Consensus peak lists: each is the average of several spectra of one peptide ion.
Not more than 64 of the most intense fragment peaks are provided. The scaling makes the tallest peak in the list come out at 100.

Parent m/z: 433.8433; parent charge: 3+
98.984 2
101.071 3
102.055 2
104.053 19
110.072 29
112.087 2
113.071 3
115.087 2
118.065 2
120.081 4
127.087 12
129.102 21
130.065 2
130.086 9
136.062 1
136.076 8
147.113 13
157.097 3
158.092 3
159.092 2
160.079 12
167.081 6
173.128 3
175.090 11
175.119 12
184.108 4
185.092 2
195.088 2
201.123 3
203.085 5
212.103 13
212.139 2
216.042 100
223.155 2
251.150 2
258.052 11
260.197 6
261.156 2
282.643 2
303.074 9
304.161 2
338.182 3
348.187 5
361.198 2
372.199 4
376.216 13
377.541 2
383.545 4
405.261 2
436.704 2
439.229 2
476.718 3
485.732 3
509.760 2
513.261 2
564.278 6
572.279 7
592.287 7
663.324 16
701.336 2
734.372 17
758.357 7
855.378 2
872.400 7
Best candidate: YS[+79.9663]PNWSHSNK
Assignment confidence: very likely, 85%
Other candidates: Y[+79.9663]SPNWSHSNK (long shot, 15%)
The fragments leave the site open.
Mods: phosphorylation on S2
Molecular formula: C54H75N16O20P
Backbone bonds with an ion: 6 of 9
Stretches of unproven order: Y1-P3, S6-H7
Assigned peaks (best match):
98.984 2 unassigned
101.071 3 unassigned
102.055 2 unassigned
104.053 19 unassigned
110.072 29 imm(H)
112.087 2 unassigned
113.071 3 unassigned
115.087 2 unassigned
118.065 2 unassigned
120.081 4 unassigned
127.087 12 unassigned
129.102 21 y1-H2O
130.065 2 unassigned
130.086 9 y1-NH3
136.062 1 unassigned
136.076 8 imm(Y)
147.113 13 y1
157.097 3 unassigned
158.092 3 unassigned
159.092 2 imm(W)
160.079 12 unassigned
167.081 6 unassigned
173.128 3 unassigned
175.090 11 unassigned
175.119 12 unassigned
184.108 4 unassigned
185.092 2 unassigned
195.088 2 unassigned
201.123 3 unassigned
203.085 5 unassigned
212.103 13 unassigned
212.139 2 unassigned
216.042 100 unassigned
223.155 2 unassigned
251.150 2 unassigned
258.052 11 unassigned
260.197 6 unassigned
261.156 2 y2
282.643 2 unassigned
303.074 9 a2
304.161 2 unassigned
338.182 3 unassigned
348.187 5 y3
361.198 2 unassigned
372.199 4 unassigned
376.216 13 unassigned
377.541 2 unassigned
383.545 4 unassigned
405.261 2 unassigned
436.704 2 y7²⁺
439.229 2 unassigned
476.718 3 y8-NH3²⁺
485.732 3 unassigned
509.760 2 unassigned
513.261 2 unassigned
564.278 6 unassigned
572.279 7 y5
592.287 7 unassigned
663.324 16 unassigned
701.336 2 unassigned
734.372 17 unassigned
758.357 7 y6
855.378 2 y7-NH3
872.400 7 y7

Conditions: The sample was obtained from Escherichia coli. Ions fragmented via HCD.